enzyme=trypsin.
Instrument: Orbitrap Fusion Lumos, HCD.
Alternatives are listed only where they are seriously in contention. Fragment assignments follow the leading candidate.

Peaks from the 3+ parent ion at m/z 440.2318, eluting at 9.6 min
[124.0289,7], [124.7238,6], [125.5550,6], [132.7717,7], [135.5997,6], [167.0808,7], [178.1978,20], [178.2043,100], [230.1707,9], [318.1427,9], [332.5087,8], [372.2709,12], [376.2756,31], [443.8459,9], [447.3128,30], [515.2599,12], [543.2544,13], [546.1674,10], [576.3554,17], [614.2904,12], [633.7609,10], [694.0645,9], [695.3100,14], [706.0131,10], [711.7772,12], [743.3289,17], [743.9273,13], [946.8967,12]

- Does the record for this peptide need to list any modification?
  Yes, the peptide has a TMT 6/10/11-plex tag on K9.

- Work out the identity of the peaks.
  {"intact tag": 230.1707, "y1+": 376.2756, "y2+": 447.3128, "a4+": 515.2599, "b4+": 543.2544, "y3+": 576.3554, "b5+": 614.2904, "b6+": 743.3289}

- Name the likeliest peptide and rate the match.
  ERQEAEEAK[+229.1629] [confident, 99%]

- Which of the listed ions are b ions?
  b4, b5 and b6.